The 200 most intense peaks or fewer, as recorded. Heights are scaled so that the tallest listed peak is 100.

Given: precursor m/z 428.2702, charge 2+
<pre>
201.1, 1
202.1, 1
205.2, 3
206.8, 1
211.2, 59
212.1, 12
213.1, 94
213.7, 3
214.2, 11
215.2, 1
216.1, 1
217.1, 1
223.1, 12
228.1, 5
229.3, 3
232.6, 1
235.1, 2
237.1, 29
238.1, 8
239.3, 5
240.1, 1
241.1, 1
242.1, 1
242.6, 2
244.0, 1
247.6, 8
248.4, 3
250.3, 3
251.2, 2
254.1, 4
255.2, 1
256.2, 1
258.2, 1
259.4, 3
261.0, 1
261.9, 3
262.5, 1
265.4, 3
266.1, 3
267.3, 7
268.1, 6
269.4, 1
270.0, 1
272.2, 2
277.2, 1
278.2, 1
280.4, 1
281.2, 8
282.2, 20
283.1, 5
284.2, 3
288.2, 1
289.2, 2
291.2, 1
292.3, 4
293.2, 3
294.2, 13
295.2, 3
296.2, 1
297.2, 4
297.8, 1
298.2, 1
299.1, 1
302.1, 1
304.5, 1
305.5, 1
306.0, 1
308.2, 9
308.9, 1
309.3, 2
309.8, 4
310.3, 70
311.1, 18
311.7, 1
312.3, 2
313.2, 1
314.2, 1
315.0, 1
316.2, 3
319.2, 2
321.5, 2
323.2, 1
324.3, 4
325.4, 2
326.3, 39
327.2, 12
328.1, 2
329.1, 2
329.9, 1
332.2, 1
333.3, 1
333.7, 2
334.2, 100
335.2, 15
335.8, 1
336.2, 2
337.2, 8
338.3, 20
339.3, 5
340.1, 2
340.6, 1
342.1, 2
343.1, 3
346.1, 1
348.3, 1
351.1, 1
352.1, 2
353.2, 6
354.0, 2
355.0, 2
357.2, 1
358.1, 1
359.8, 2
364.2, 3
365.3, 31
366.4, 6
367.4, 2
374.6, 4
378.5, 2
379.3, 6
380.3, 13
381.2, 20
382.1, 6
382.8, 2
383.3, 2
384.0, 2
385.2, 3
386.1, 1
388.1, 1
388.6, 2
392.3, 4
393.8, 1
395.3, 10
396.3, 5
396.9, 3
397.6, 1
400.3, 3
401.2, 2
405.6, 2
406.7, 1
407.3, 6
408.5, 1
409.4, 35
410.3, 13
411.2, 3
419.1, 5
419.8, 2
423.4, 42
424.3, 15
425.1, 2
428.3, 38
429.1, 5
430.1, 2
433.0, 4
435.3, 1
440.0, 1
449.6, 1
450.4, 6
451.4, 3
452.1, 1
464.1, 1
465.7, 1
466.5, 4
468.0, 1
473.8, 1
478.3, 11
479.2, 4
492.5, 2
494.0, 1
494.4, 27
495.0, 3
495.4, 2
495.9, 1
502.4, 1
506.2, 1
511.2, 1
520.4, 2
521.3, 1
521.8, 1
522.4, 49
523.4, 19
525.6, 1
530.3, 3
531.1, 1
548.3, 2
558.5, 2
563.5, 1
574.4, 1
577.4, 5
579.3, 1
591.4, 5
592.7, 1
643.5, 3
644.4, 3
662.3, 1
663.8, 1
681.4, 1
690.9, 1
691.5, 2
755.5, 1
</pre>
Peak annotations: y2+ +AF (237.1); y3+ +P (334.2); y5+ +PV (530.3); y6+ +L (643.5); b2+ +IV (213.1); b3+ +L (326.3); b4+ +P (423.4); b5+ +V (522.4); y3-H2O+ (316.2); b3-H2O+ (308.2); a4+ (395.3); a5+ (494.4); b4+ iso1 (424.3); b5+ iso1 (523.4); y5+ iso1 (531.1)
ID: IVLPVPAF
Est. probability: 95%
Also possible: none close
Formula: C44H70N8O9; Calculated monoisotopic mass: 854.5266 Da; Matched intensity: 35%; Cleavages seen: 5 of 7; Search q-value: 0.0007; Precursor neutral mass: 854.526 Da

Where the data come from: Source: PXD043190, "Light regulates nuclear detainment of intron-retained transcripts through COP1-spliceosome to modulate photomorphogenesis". Sampled organism(s): Arabidopsis thaliana. Sample conditions: genotype: DCS4 overexpression (Flag tag); treatment: immunoprecipitation bait DCS4 (Flag tag). Protease used: trypsin. MS/MS on Orbitrap Fusion, fragmentation by HCD. Fragment m/z values are accurate only to about 0.5.